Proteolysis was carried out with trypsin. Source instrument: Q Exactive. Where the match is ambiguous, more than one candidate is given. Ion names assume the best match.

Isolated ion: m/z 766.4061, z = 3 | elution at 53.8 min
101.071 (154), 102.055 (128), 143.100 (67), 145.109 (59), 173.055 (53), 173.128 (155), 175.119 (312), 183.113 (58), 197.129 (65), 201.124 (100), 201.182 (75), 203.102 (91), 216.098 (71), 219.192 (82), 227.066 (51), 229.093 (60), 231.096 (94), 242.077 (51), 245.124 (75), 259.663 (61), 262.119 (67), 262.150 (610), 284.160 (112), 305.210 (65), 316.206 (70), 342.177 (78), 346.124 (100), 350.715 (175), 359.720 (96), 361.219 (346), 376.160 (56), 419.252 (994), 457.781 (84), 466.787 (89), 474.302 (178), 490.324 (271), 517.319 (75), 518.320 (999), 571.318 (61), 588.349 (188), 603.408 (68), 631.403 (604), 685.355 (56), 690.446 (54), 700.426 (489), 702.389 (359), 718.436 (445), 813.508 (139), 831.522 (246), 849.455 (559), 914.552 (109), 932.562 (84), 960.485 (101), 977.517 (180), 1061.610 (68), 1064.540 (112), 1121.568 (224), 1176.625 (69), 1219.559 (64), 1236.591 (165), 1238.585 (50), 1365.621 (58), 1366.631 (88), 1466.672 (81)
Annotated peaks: y1 +R (175.12), y2 +S (262.15), y3 +V (361.22), y4 +L (474.30), y5 +N (588.35), y6 +N (702.39), y7 +F (849.46), y8 +Q (977.52), y9 +S (1064.54), y10 +G (1121.57), y11 +D (1236.59), y12 +E (1365.62), y13 +T (1466.67), b1 +(+304.21)-N (419.25), b2 +V (518.32), b3 +L (631.40), b4 +S (718.44), b5 +L (831.52), b6 +T (932.56), b7 +E (1061.61), b8 +D (1176.63), y2-NH3 (245.12), y5-NH3 (571.32), y6-NH3 (685.36), y8-NH3 (960.49), y11-NH3 (1219.56), b4-H2O (700.43), b5-H2O (813.51), b6-H2O (914.55), a2 (490.32), a3 (603.41), a4 (690.45), internal DG (173.06), internal LS-CO (173.13), internal LS-H2O (183.11), internal LS (201.12), internal TE-CO (203.10), internal SQ (216.10), internal NN (229.09), internal TE (231.10), internal FN (262.12), internal NNL (342.18), internal TED (346.12), internal FNN (376.16), Q immonium (101.07), E immonium (102.06), tag ion (305.21), y12 iso1 (1366.63)
Proposed peptides:
  (+304.21)-NVLSLTEDGSQFNNLVSR | very strong, 99%
Calculated mass: 2296.1966 Da
Matched intensity: 89%
Bond coverage: 17 of 17
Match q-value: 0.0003
Protein match: Integrin beta (ITGB1, A0A344UYH3)
Location: 205-222
Measured neutral mass: 2296.196 Da
Order not fixed by the main ion series: none